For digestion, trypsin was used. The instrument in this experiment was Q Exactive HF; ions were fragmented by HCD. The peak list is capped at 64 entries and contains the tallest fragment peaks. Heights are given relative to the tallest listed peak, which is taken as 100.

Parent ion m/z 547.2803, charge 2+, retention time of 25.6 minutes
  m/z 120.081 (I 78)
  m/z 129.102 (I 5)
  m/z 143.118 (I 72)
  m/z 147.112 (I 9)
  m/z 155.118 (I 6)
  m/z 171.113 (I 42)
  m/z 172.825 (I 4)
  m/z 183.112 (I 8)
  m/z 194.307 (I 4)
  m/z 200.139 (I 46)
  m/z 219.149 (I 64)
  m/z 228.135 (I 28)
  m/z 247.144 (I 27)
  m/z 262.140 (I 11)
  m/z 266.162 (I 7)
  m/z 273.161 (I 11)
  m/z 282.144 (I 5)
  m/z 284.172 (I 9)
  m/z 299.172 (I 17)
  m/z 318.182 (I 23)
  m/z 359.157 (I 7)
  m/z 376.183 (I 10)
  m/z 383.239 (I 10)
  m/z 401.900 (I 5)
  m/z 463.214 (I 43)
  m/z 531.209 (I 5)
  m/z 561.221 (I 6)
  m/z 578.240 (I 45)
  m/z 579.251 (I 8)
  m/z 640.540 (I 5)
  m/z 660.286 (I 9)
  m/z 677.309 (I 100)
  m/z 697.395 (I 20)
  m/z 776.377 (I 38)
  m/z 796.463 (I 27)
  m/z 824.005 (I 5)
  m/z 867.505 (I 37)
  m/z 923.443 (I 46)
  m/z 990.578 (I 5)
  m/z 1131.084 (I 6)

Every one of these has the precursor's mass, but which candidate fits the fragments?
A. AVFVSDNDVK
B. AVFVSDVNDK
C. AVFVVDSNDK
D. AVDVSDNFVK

Answer: C, AVFVVDSNDK. In terms of matched b and y ions, the counts are 6 for A, 8 for B, 10 for C and 3 for D.

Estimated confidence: confident
Peaks accounted for:
120.081: immonium F
129.102: y1-H2O
143.118: a2
147.112: y1
171.113: b2
219.149: VF-CO internal
247.144: VF internal
262.140: y2
318.182: b3
359.157: y3-NH3
376.183: y3
463.214: y4
561.221: y5-NH3
578.240: y5
660.286: y6-NH3
677.309: y6
776.377: y7
923.443: y8